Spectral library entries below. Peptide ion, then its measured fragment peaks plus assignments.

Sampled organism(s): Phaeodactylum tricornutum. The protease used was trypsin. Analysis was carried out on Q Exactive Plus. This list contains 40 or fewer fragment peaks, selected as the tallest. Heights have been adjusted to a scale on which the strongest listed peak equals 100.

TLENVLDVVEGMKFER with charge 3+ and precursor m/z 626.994
[136.0753, 42],[143.1174, 6],[175.1184, 21] (y1),[185.1281, 7],[185.1643, 7],[186.1229, 11] (internal NV-CO),[187.1435, 100] (a2),[214.1180, 8] (internal NV),[215.1384, 23] (b2),[226.0811, 9] (internal EN-H2O),
[229.1171, 7] (internal LD),[244.0919, 19] (internal EN),[297.1543, 7],[318.1759, 7],[325.1491, 9] (internal ENV-H2O),[328.1852, 10] (internal VLD),[343.1600, 12] (internal ENV),[345.2223, 7],[348.1567, 6],[442.2305, 6] (internal NVLD),
[459.2676, 11],[498.2502, 8] (y8 2+),[547.7837, 6] (y9 2+),[588.3090, 16],[589.3041, 6],[605.2994, 9] (y10 2+),[659.3494, 11],[661.8396, 12] (y11 2+),[699.3458, 8],[716.3658, 33],
[767.3839, 25] (y6),[787.4355, 12],[815.4329, 26],[884.5325, 8],[896.4252, 30] (y7),[928.5179, 8],[995.4949, 29] (y8),[1094.5625, 13] (y9),[1209.5897, 23] (y10),[1322.6782, 13] (y11)
Confidence: 0.99

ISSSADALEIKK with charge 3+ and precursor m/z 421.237
[102.0549, 26] (imm E),[110.0711, 9],[120.0804, 9],[129.0653, 32],[129.1017, 100] (y1-H2O),[130.0857, 19] (y1-NH3),[131.0808, 24],[136.0750, 11],[147.0757, 62],[147.1119, 35] (y1),
[157.0599, 30],[157.1328, 8],[159.0756, 23],[173.1275, 41] (a2),[175.0704, 47],[175.1182, 10],[185.1275, 9],[187.0705, 10],[201.1221, 21] (b2),[226.0811, 14],
[228.0966, 16],[242.1846, 21],[243.1323, 13],[244.0915, 29],[257.1961, 9] (y2-H2O),[274.1014, 16] (internal SAD),[275.2061, 41] (y2),[314.1692, 13] (internal ALE),[315.1287, 8],[388.2897, 25] (y3),
[429.1956, 17] (internal DALE),[487.7782, 10] (y9 2+),[499.3214, 10] (y4-H2O),[500.2335, 10],[517.3311, 25] (y4),[630.4142, 21] (y5),[701.4507, 27] (y6),[816.4771, 39] (y7),[887.5137, 27] (y8),[974.5474, 18] (y9)
Confidence: 0.99

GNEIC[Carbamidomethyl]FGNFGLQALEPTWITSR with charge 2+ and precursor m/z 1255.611
[172.0709, 13] (b2),[175.1182, 10] (y1),[244.0925, 5] (internal NE),[262.1497, 7] (y2),[280.1100, 3] (internal C[Carbamidomethyl]F-CO),[284.0870, 9] (b3-NH3),[301.1128, 28] (b3),[308.1050, 5] (internal C[Carbamidomethyl]F),[319.1394, 4] (internal FGN),[363.1977, 21] (y3),
[369.1756, 5],[397.1702, 4] (b4-NH3),[414.1957, 6] (b4),[461.1443, 5],[476.2814, 14] (y4),[479.1682, 5] (internal C[Carbamidomethyl]FGN),[626.2387, 5],[662.3606, 8] (y5),[676.2757, 5],[779.3155, 4],
[843.4362, 5] (y7-NH3),[860.4592, 100] (y7),[875.3334, 4] (b8-NH3),[971.4941, 5] (y8-H2O),[989.5021, 31] (y8),[1022.4064, 4] (b9-NH3),[1039.4330, 4] (b9),[1102.5844, 23] (y9),[1173.6245, 30] (y10),[1283.6613, 4] (y11-H2O),
[1284.6482, 7] (y11-NH3),[1301.6807, 26] (y11),[1414.7733, 10] (y12),[1471.7858, 43] (y13),[1618.8585, 18] (y14),[1732.8848, 8] (y15),[1789.9187, 24] (y16),[1936.9930, 14] (y17),[1937.9716, 13],[2097.0212, 12] (y18)
Confidence: 0.99

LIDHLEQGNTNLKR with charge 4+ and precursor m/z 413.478
[129.0653, 15],[129.1017, 32],[136.0750, 12],[171.0754, 13],[175.1181, 83] (y1),[199.1794, 59] (a2),[201.1223, 11],[215.1380, 17],[216.0969, 11] (internal NT),[223.1542, 13] (internal HL-CO),
[225.0970, 22] (internal DH-CO),[235.0814, 12],[236.0650, 16],[240.0963, 11],[251.1488, 21] (internal HL),[253.0918, 100] (internal DH),[303.2122, 37] (y2),[316.1965, 15] (y5 2+),[348.1649, 19],[366.1756, 69] (internal IDH),
[416.2958, 49] (y3),[431.5609, 11],[437.2357, 15] (y11 3+),[456.7516, 15] (y8-H2O 2+),[457.2459, 27] (y8-NH3 2+),[479.2588, 15] (b4),[495.2180, 23] (internal DHLE),[512.7610, 14],[513.3204, 16],[521.2729, 14] (y9-H2O 2+),
[530.3400, 51] (y4),[586.8208, 11] (y10 2+),[608.3007, 14],[631.3857, 41] (y5),[728.4062, 10] (y6-NH3),[745.4281, 14] (y6),[785.4235, 14] (y7-NH3),[802.4480, 30] (y7),[913.4834, 11] (y8-NH3),[930.5087, 12] (y8)
Confidence: 0.99

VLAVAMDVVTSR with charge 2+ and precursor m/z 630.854
[87.1002, 19],[101.0711, 17],[102.0560, 20],[110.0715, 16],[120.0807, 59],[129.1022, 51],[130.0858, 14],[136.0753, 100],[143.1175, 38],[147.1124, 30],
[157.1328, 22],[159.0913, 25],[171.1121, 23],[175.1184, 96] (y1),[185.1281, 17],[185.1643, 72] (a2),[187.1434, 14],[197.1277, 17],[200.1389, 16],[201.1229, 27],
[213.1591, 71] (b2),[215.1382, 33],[228.1341, 15],[229.1176, 17],[242.1486, 17] (internal AVA),[254.1493, 14],[284.1958, 61] (b3),[367.2340, 30],[385.2479, 18],[401.2859, 45],
[402.2888, 74],[515.3280, 21],[561.3329, 23] (y5),[613.3618, 14],[615.3605, 19],[676.3624, 23] (y6),[807.3987, 30] (y7),[878.4404, 64] (y8),[977.5000, 27] (y9),[1048.5432, 49] (y10)
Confidence: 0.99